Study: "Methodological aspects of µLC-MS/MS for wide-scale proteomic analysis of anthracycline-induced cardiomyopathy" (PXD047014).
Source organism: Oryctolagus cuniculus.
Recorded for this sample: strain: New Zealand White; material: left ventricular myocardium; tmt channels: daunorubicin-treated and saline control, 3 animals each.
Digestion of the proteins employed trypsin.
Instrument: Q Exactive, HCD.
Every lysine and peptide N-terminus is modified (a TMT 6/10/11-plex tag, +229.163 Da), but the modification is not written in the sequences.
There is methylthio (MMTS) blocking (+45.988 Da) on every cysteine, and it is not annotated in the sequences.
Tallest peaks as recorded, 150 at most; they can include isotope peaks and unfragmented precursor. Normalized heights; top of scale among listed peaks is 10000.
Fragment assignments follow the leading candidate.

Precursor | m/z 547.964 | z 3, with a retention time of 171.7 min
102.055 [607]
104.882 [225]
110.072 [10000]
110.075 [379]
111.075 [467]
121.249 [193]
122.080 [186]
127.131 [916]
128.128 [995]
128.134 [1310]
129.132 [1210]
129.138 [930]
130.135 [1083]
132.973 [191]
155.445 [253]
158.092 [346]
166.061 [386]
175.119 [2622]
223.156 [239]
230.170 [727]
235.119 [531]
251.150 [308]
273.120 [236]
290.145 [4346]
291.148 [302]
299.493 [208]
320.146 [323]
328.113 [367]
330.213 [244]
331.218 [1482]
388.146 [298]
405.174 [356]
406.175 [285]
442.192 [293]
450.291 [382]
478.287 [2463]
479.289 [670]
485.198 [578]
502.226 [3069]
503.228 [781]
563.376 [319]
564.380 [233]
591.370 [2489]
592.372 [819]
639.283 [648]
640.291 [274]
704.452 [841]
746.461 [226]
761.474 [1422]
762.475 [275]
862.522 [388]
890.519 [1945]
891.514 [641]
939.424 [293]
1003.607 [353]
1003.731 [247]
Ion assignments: 175.119 (y1 +R); 290.145 (y2 +D); 405.174 (y3 +D); 502.226 (y4 +P); 639.283 (y5 +H); 320.146 (y5^2); 331.218 (b1 +T); 478.287 (b2 +F); 591.370 (b3 +I); 704.452 (b4 +I); 761.474 (b5 +G); 890.519 (b6 +E); 1003.607 (b7 +L); 158.092 (y1-17); 273.120 (y2-17); 388.146 (y3-17); 485.198 (y4-17); 450.291 (a2); 563.376 (a3); 862.522 (a6); 223.156 (LH-28 internal); 235.119 (HP internal); 251.150 (LH internal); 328.113 (PDD internal); 102.055 (imm E); 110.072 (imm H); 230.170 (tag ion); 127.131 (reporter ion); 128.128 (reporter ion); 128.134 (reporter ion); 129.132 (reporter ion); 129.138 (reporter ion); 130.135 (reporter ion); 111.075 (imm H isotope); 291.148 (y2 isotope); 479.289 (b2 isotope); 503.228 (y4 isotope); 564.380 (a3 isotope); 592.372 (b3 isotope); 640.291 (y5 isotope); 762.475 (b5 isotope)
What it could be:
- TFIIGELHPDDR | 99%
Modified residues: only the fixed ones | Molecular formula: C71[13C]4H117N18[15N]O22 | Theoretical neutral mass: 1640.8725 Da | Share of listed intensity explained: 92% | Cleavages seen: 11 of 11 | Protein match: Cytochrome b5 (CYB5A, P00169) | Protein's organism: Oryctolagus cuniculus | Neutral mass: 1640.870 Da | Order not shown by the fragments: none